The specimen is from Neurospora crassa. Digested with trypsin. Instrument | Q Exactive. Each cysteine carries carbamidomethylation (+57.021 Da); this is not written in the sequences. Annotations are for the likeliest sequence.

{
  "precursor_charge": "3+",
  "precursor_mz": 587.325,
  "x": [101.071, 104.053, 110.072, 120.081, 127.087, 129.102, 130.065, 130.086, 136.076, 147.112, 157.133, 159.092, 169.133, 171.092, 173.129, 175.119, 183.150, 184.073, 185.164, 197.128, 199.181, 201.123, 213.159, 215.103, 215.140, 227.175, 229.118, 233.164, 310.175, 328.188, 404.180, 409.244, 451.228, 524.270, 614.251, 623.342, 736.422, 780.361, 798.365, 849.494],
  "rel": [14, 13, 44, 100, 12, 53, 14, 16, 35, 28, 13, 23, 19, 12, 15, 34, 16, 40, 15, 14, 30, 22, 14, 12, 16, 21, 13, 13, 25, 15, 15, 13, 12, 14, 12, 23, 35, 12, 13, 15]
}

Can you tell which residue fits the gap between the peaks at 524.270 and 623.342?
The gap amounts to 99.072; the matching residue is valine (V) at residue mass 99.068.

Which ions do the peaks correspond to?
y1 +K at 147.112, y2 +Y at 310.175, y3 +V at 409.244, y4 +D at 524.270, y5 +V at 623.342, y6 +L at 736.422, b9 at 614.251, b11 +LA at 798.365, y1-H2O at 129.102, y1-NH3 at 130.086, b11-H2O at 780.361, a2 at 101.071, int. LVD at 328.188, Y immonium at 136.076

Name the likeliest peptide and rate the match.
AGAGGAGGDLAILLVDVYK
Conf.: 0.99

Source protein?
DUF410 domain-containing protein (NCU01190, Q1K847), residues 65 to 83.

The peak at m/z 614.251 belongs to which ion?
m/z 614.251 = b9; the first 9 residues (AGAGGAGGD), charge 1+.